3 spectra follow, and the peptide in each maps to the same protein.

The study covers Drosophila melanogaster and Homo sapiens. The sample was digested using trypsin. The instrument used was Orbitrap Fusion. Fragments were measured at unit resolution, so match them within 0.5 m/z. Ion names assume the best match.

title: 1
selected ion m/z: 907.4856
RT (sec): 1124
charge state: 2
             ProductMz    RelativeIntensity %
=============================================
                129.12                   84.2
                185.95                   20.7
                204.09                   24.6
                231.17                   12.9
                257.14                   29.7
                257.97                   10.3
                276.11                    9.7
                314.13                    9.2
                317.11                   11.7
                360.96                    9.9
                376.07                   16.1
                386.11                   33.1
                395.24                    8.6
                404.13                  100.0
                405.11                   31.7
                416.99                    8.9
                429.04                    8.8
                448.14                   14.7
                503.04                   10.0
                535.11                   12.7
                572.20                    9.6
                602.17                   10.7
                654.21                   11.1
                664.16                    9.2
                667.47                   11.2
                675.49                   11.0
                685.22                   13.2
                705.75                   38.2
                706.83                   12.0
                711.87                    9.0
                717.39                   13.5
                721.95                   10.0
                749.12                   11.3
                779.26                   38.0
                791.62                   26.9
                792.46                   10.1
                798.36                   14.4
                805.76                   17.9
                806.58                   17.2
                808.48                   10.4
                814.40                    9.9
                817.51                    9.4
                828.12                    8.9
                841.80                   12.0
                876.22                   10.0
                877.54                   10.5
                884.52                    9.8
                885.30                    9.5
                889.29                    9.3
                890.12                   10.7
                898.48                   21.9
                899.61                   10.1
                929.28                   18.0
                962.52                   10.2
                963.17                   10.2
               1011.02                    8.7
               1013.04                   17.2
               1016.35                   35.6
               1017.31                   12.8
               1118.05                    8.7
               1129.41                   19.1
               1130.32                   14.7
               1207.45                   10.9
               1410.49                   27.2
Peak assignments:
b4+	404.13
b2+ or y1-H2O+	129.12
y13++	705.75
y14++	779.26
y9+	1016.35
b4-H2O+	386.11
b4+ isotope	405.11
b3+	257.14
y13+	1410.49
y2+	204.09
parent-H2O++	898.48
y2-H2O+	185.95
y10+	1129.41
y8+	929.28
a4+	376.07
y10+ isotope	1130.32
y4+	448.14
b8+	798.36
b7+	685.22
y9+ isotope	1017.31
y5+	535.11
y3+	317.11
b6+	572.20
y6+	664.16
Best candidate: AGKFPALLSHQESMIGK 0.99

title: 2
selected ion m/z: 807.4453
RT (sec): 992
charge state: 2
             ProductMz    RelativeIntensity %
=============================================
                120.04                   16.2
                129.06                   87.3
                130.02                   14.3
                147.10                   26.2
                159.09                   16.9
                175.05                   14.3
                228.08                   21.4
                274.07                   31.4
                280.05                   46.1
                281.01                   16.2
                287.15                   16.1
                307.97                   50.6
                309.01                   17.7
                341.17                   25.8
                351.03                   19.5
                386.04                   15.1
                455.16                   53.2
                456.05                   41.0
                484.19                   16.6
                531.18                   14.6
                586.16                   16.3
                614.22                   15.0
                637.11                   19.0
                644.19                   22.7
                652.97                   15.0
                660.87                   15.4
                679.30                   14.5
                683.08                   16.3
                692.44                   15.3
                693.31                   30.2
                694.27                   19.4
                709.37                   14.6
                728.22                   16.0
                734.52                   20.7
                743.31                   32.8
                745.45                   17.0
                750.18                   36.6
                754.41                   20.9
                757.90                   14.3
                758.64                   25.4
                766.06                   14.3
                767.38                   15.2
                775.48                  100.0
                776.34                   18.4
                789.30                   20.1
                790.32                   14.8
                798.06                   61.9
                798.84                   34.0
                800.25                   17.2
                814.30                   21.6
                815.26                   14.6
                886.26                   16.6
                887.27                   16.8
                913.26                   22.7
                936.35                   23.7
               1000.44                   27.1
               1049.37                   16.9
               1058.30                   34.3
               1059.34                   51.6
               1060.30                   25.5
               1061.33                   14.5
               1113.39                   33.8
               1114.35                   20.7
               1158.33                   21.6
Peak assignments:
y1-H2O+	129.06
parent-H2O++	798.06
y11+	1113.39
y7+	743.31
y10+	1000.44
y1+	147.10
b3+	341.17
y6+	644.19
y9+	913.26
y8+	814.30
b2+	228.08
b14++ or y14-H2O++	734.52
y11+ isotope	1114.35
y3+	351.03
b7+	800.25
b4-NH3+	484.19
b5+	614.22
y8+ isotope	815.26
Best candidate: KVLC[+57.0215]LSVAVGHVGM[+15.9949]K 0.99

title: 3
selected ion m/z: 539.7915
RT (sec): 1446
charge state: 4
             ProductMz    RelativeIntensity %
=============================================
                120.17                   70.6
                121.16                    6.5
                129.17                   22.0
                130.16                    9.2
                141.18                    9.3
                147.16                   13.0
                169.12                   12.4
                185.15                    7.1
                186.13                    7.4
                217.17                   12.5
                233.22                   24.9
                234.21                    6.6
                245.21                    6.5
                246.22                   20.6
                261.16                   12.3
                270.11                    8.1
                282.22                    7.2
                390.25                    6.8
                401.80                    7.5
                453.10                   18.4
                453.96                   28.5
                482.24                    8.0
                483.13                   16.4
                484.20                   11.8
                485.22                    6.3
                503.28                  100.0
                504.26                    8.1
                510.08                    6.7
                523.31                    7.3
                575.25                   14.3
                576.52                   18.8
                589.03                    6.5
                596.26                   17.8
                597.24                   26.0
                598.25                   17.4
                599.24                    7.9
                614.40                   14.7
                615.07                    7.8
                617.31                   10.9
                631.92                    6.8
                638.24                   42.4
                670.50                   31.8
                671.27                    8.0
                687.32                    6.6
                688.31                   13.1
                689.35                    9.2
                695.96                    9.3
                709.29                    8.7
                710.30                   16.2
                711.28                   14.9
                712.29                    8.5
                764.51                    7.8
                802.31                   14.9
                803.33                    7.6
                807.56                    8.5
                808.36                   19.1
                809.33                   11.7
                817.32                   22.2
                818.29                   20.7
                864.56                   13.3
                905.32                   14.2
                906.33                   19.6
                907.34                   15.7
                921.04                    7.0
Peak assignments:
b9-H2O++	503.28
imm. F	120.17
y17+++	638.24
y18+++	670.50
y1-H2O+	129.17
y2+	246.22
y14++	808.36
y7+	802.31
y15++	864.56
y1+	147.16
a2+	217.17
y5+	617.31
y12++	695.96
y13++	764.51
y7+ isotope	803.33
y7++	401.80
y16++	921.04
y13+++	510.08
b2+	245.21
Best candidate: FPALLSHQESMIGKIEEVK 0.99

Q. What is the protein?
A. Large ribosomal subunit protein uL1 (RpL10Ab, Q9VTP4, Drosophila melanogaster).

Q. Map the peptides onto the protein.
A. AGKFPALLSHQESMIGK (131-147), FPALLSHQESMIGKIEEVK (134-152), KVLCLSVAVGHVGMK (161-175).

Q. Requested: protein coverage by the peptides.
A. 37 of 217 residues (17%).